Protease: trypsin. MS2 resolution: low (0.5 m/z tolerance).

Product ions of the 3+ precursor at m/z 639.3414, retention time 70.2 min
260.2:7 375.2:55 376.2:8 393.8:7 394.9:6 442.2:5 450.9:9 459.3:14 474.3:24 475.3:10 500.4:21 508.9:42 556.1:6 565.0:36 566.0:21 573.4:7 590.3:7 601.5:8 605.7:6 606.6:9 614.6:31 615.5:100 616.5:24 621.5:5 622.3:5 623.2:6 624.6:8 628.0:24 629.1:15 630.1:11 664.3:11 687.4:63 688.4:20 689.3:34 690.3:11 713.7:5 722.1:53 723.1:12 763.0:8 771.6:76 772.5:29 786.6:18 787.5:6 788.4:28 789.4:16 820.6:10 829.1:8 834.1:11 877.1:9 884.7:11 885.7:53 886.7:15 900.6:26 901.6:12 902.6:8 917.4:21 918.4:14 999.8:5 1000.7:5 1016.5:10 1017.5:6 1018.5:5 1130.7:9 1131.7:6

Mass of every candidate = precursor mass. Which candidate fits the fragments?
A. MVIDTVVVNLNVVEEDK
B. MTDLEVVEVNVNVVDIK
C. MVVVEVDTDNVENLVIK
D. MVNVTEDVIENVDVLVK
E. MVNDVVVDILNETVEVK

Choice B (MTDLEVVEVNVNVVDIK).

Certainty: 0.99
Peak identities: b11^2 (615.5); b14^2 (771.6); y6 (687.4); y3 (375.2); b13^2 (722.1); b16^2 (885.7); b9^2 (508.9); y10^2 (565.0); b6 (689.3); y11^2 (614.6); b7 (788.4); y8 (900.6); y4 (474.3); b8 (917.4); y9^2 (500.4); y6 iso1 (688.4); y7 (786.6); b7 iso1 (789.4); b8 iso1 (918.4); b8^2 (459.3); y8 iso1 (901.6); b6 iso1 (690.3); b9 (1016.5); y4 iso1 (475.3); y8^2 (450.9); b10 (1130.7); y3 iso1 (376.2); b15^2 (829.1); y2 (260.2); y5 (573.4); b5 (590.3); y7^2 (393.8); y7 iso1 (787.5); b9 iso1 (1017.5); b10 iso1 (1131.7)